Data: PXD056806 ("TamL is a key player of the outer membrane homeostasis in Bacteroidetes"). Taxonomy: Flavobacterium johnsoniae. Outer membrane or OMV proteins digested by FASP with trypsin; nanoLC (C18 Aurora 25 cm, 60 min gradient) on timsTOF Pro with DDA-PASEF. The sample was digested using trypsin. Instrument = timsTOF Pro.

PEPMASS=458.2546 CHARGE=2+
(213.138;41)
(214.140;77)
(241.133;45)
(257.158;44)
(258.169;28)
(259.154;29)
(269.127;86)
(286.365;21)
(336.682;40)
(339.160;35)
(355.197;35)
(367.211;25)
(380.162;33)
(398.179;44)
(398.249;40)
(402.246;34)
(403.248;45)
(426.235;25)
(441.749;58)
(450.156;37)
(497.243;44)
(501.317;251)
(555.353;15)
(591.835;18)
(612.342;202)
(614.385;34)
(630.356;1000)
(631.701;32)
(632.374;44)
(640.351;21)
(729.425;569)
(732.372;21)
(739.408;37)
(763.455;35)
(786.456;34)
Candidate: WVEVQVR, probability 99%
Modified residues: none | Chemical formula: C42H66N12O11 | Calculated monoisotopic mass: 914.4974 Da | Mass error: -3.0 ppm | Intensity explained: 66% | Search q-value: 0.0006 | Residues the ladder does not order: Q5-R7
Peak assignments:
(213.138;41) ?
(214.140;77) ?
(241.133;45) ?
(257.158;44) y2-NH3
(258.169;28) ?
(259.154;29) ?
(269.127;86) ?
(286.365;21) ?
(336.682;40) ?
(339.160;35) ?
(355.197;35) ?
(367.211;25) ?
(380.162;33) ?
(398.179;44) ?
(398.249;40) ?
(402.246;34) y3
(403.248;45) ?
(426.235;25) ?
(441.749;58) ?
(450.156;37) ?
(497.243;44) ?
(501.317;251) y4
(555.353;15) ?
(591.835;18) ?
(612.342;202) y5-H2O
(614.385;34) ?
(630.356;1000) y5
(631.701;32) ?
(632.374;44) ?
(640.351;21) ?
(729.425;569) y6
(732.372;21) ?
(739.408;37) ?
(763.455;35) ?
(786.456;34) ?